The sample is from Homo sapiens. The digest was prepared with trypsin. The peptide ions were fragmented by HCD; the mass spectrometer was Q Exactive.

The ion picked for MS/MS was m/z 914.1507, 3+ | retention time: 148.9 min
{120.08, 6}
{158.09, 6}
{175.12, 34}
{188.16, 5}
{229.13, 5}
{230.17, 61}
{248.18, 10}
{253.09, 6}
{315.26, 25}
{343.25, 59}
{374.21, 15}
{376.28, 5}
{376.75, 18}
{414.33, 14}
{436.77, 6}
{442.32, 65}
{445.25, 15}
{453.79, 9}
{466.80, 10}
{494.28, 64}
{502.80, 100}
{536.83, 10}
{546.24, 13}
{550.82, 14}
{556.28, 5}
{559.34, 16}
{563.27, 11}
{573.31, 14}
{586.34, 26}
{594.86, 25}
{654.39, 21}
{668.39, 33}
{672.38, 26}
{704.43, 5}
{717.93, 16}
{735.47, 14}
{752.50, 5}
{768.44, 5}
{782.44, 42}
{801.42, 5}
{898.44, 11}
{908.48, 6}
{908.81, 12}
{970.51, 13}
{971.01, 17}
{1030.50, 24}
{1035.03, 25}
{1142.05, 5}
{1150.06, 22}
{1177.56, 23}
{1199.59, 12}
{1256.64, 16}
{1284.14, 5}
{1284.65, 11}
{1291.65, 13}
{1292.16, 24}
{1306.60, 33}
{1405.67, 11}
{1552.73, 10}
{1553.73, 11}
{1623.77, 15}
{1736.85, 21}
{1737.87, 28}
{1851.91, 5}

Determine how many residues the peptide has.
Residues: 23.

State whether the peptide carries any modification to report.
Yes. Present: a TMT 6/10/11-plex tag on the N-terminus.

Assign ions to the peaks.
m/z 175.12: y1+ +R
m/z 374.21: y4+ +GAA
m/z 445.25: y5+ +A
m/z 573.31: y6+ +Q
m/z 672.38: y7+ +V
m/z 801.42: y8+ +E
m/z 1030.50: y10+ +DN
m/z 1177.56: y11+ +F
m/z 1306.60: y12+ +E
m/z 1405.67: y13+ +V
m/z 1552.73: y14+ +F
m/z 1623.77: y15+ +A
m/z 1736.85: y16+ +I
m/z 1150.06: y21++
m/z 1199.59: y22++ +V
m/z 343.25: b1+ +(tmt)-L
m/z 442.32: b2+ +V
m/z 752.50: b5+ +PGR
m/z 376.75: b5++
m/z 502.80: b7++ +HD
m/z 559.34: b8++ +I
m/z 594.86: b9++ +A
m/z 668.39: b10++ +F
m/z 717.93: b11++ +V
m/z 782.44: b12++ +E
m/z 970.51: b15++ +FDN
m/z 1035.03: b16++ +E
m/z 158.09: y1-NH3+
m/z 229.13: y2-NH3+
m/z 556.28: y6-NH3+
m/z 898.44: y9-NH3+
m/z 735.47: b5-NH3+
m/z 436.77: b6-NH3++
m/z 494.28: b7-NH3++
m/z 550.82: b8-NH3++
m/z 586.34: b9-NH3++
m/z 315.26: a1+
m/z 414.33: a2+
m/z 908.48: precursor-NH3+++
m/z 253.09: internal HD
m/z 563.27: internal PGRHD
m/z 120.08: imm F
m/z 230.17: intact tag
m/z 908.81: precursor-NH3+++ isotope
m/z 971.01: b15++ isotope
m/z 1553.73: y14+ isotope
m/z 1737.87: y16+ isotope

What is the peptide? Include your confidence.
(tmt)-LVPGRHDIAFVEFDNEVQAGAAR
P(correct): 99%

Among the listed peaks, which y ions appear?
y1, y4, y5, y6, y7, y8, y10, y11, y12, y13, y14, y15, y16, y21 and y22.